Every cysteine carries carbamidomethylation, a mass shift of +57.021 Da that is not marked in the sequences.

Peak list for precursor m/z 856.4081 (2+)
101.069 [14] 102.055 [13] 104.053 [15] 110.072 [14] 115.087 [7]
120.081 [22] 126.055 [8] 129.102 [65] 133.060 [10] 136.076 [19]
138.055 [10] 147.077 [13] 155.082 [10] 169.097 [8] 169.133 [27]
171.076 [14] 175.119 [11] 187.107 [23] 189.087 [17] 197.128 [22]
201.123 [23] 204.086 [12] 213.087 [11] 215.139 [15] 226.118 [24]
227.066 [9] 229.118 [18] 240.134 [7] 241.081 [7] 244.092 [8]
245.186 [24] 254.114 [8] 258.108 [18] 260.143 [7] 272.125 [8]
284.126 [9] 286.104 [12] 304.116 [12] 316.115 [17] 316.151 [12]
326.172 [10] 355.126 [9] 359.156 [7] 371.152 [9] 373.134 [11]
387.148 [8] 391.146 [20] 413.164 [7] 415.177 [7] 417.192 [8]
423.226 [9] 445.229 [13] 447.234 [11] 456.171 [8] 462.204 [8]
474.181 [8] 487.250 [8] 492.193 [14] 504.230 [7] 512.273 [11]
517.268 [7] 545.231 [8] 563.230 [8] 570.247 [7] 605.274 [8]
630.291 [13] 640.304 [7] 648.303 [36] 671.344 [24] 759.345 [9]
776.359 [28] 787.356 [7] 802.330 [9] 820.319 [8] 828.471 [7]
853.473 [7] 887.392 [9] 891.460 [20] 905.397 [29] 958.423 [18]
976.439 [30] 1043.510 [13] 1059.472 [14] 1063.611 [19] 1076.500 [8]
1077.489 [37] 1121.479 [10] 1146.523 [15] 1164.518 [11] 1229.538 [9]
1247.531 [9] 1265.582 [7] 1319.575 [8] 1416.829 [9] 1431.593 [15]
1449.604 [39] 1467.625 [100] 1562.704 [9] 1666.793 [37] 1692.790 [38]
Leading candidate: MKDSSVQEATSTSDIL, probability 98%
Modifications: none | Calculated monoisotopic mass: 1710.7982 Da | Cleavages seen: 10 of 15 | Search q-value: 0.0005 | Taxon: Mus musculus | Precursor neutral mass: 1710.802 Da | Residues the ladder does not order: M1-K2, D3-S4, S5-V6, S13-D14
Matched peaks:
m/z 245.186: y2
m/z 260.143: b2
m/z 462.204: b4
m/z 648.303: b6
m/z 776.359: b7
m/z 905.397: b8
m/z 976.439: b9
m/z 1077.489: b10
m/z 1164.518: b11
m/z 1265.582: b12
m/z 1467.625: b14
m/z 630.291: b6-H2O
m/z 759.345: b7-NH3
m/z 887.392: b8-H2O
m/z 958.423: b9-H2O
m/z 1059.472: b10-H2O
m/z 1146.523: b11-H2O
m/z 1449.604: b14-H2O
m/z 1562.704: b15-H2O
m/z 316.151: int(SDI)
m/z 391.146: int(STSD)
m/z 102.055: immonium E
m/z 104.053: immonium M

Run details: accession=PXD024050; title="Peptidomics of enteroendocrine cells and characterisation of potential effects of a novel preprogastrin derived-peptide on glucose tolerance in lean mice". organism=Mus musculus. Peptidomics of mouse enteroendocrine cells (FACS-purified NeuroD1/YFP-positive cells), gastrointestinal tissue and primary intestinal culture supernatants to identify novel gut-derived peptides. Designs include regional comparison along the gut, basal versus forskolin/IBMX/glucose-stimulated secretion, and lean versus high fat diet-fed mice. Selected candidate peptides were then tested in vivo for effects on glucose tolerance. The samples were not digested with a protease. MS used: Q Exactive.